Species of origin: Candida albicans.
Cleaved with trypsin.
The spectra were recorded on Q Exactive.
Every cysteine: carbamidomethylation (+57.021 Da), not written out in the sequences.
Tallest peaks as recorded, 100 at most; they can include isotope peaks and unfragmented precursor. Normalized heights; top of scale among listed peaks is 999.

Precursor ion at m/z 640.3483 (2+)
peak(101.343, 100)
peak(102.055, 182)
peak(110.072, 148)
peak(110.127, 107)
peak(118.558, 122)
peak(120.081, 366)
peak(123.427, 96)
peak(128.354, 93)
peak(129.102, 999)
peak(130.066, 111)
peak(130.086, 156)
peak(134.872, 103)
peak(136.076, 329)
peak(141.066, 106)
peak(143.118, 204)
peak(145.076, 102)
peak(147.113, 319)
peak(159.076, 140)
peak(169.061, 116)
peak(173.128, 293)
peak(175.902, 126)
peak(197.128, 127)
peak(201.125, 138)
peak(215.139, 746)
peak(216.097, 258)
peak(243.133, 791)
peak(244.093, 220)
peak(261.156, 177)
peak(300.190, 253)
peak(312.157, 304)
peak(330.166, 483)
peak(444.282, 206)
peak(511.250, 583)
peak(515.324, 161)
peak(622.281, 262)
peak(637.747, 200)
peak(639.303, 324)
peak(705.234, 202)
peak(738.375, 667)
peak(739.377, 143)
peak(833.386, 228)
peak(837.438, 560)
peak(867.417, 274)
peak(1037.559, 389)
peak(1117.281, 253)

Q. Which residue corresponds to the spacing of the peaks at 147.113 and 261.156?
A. The distance between the peaks is 114.043, which fits the residue mass of asparagine (N), 114.043.

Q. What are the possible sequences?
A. LESIVVQSYNK
Certainty: 99%

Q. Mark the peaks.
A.
- y1, 147.113
- y2, 261.156
- y4, 511.250
- y6, 738.375
- y7, 837.438
- y9, 1037.559
- b2, 243.133
- b3, 330.166
- y1-H2O, 129.102
- y1-NH3, 130.086
- y5-NH3, 622.281
- b3-H2O, 312.157
- a2, 215.139
- int SI-CO, 173.128
- int SI, 201.125
- int QS, 216.097
- int SIV, 300.190
- imm(E), 102.055
- imm(Y), 136.076
- y6 isotope, 739.377

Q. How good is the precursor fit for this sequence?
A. The calculated value is m/z 640.3483, and the resulting error is +0.1 ppm.

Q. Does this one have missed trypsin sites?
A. No missed sites.

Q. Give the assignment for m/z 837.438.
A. m/z 837.438 represents y7, namely the last 7 residues (VVQSYNK), charge 1+.

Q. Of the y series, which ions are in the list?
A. y1, y2, y4, y6, y7 and y9.